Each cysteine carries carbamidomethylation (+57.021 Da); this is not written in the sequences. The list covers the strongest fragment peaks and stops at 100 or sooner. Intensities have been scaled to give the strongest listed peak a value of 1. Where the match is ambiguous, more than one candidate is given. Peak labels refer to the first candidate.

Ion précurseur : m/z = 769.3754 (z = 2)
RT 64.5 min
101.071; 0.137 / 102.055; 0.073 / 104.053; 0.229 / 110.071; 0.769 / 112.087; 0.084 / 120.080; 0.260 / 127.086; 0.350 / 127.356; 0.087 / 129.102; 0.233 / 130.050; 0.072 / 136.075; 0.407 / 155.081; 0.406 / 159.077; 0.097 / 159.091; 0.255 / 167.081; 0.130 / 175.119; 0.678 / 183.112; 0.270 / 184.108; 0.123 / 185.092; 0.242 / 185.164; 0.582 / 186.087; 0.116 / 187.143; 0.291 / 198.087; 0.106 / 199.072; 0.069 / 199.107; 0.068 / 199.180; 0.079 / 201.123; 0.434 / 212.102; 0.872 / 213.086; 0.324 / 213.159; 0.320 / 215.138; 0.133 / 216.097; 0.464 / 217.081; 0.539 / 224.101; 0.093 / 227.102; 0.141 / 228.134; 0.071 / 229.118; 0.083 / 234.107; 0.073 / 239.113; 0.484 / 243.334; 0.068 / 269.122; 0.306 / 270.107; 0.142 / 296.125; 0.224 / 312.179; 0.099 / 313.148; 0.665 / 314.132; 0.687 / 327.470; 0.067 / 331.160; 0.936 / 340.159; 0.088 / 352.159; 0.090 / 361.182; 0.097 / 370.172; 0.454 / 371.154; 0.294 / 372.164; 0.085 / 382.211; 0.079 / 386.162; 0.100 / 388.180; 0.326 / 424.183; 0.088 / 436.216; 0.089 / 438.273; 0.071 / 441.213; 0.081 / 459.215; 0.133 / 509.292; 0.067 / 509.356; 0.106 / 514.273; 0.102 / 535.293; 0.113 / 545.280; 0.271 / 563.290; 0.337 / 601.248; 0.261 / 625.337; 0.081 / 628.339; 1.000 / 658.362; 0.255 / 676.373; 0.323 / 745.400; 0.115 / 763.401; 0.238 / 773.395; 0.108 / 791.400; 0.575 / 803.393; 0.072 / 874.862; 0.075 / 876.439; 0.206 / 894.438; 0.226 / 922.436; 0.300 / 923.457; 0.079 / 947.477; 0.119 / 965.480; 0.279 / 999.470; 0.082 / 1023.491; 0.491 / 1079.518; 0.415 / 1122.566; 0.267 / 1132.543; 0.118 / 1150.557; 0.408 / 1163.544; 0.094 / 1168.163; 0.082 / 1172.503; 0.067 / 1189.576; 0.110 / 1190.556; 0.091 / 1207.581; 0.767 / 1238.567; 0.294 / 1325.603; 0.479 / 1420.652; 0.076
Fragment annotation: y3 = 331.16, PN internal = 212.10, imm(H) = 110.07, b13 = 1207.58, y3-NH3 = 314.13, y3-H2O = 313.15, y2-NH3 = 217.08, b2 = 239.11, y2-H2O = 216.10, y4-H2O = 370.17, LS internal = 201.12, b11 = 1079.52, b12 = 1150.56, GP internal = 155.08, GP-CO internal = 127.09, b6 = 563.29, y4 = 388.18, b7 = 676.37, GPN internal = 269.12, y4-NH3 = 371.15, b10 = 965.48, b6-H2O = 545.28, LS-H2O internal = 183.11, a12 = 1122.57, b7-H2O = 658.36, b8 = 763.40, imm(M) = 104.05, b9 = 894.44, b9-H2O = 876.44, y5 = 459.22, PN-CO internal = 184.11, b10-H2O = 947.48, b12-H2O = 1132.54, AN internal = 186.09, b8-H2O = 745.40, a6 = 535.29, b13-H2O = 1189.58, TG internal = 159.08, b13-NH3 = 1190.56, NAGP internal = 340.16, y5-H2O = 441.21, b8(2+) = 382.21, y1-H2O = 102.06, y2 = 234.11
Best candidate: HTGPGILSMANAGPNT
Certainty: 99%
Modifications: none
Chemical formula: C64H104N20O22S
Mass error: +0.5 ppm
Share of listed intensity explained: 57%
Backbone bonds with an ion: 10 of 15
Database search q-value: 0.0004
Protein match: Peptidyl-prolyl cis-trans isomerase A (PPIA, P62937)
Location: 92-107
Protein's organism: Homo sapiens
Precursor neutral mass: 1536.736 Da
Termini: one end was not made by the enzyme
Order not shown by the fragments: H1-T2, G3-I6, N15-T16

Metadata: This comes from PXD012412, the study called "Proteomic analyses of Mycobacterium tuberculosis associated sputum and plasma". The study covers Mycobacterium tuberculosis and Homo sapiens. Experimental condition: extract: FASP tryptic digest. Protease for the digest: trypsin. Acquisition: HCD on Q Exactive.